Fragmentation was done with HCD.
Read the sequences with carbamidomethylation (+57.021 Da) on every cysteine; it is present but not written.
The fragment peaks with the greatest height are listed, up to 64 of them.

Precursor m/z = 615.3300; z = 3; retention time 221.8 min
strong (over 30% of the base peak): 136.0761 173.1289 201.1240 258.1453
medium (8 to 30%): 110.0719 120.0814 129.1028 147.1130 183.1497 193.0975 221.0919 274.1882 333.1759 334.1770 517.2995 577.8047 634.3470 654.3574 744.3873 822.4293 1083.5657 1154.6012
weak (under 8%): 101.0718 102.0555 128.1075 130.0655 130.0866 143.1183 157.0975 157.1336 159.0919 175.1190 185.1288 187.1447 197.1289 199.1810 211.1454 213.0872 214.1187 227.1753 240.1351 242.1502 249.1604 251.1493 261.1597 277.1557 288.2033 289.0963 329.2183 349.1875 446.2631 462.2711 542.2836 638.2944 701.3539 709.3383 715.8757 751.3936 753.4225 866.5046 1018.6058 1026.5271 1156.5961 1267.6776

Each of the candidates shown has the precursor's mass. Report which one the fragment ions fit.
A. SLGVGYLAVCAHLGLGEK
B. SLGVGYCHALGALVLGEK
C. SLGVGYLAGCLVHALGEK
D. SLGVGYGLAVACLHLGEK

C
Ion types: b and y; matched: 15 for A, 10 for B, 19 for C and 11 for D.

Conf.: confident, 99%
Ion assignments: 102.0555 -> immonium E, 110.0719 -> immonium H, 129.1028 -> y1-H2O, 130.0655 -> y2-NH3 2+, 130.0866 -> y1-NH3, 136.0761 -> immonium Y, 147.1130 -> y1, 157.0975 -> internal GV, 157.1336 -> internal LA-CO, 173.1289 -> a2, 185.1288 -> internal LA, 193.0975 -> internal GY-CO, 201.1240 -> b2, 214.1187 -> internal GVG, 221.0919 -> internal GY, 240.1351 -> b3-H2O, 242.1502 -> internal LAG, 249.1604 -> internal YL-CO, 258.1453 -> b3, 277.1557 -> internal YL, 289.0963 -> internal AGC, 333.1759 -> y3, 334.1770 -> internal GYL, 446.2631 -> y4, 517.2995 -> y5, 542.2836 -> y10 2+, 577.8047 -> y11 2+, 634.3470 -> y12 2+, 654.3574 -> y6, 715.8757 -> y13 2+, 744.3873 -> y14 2+, 753.4225 -> y7, 822.4293 -> y16 2+, 866.5046 -> y8, 1026.5271 -> y9, 1083.5657 -> y10, 1154.6012 -> y11, 1267.6776 -> y12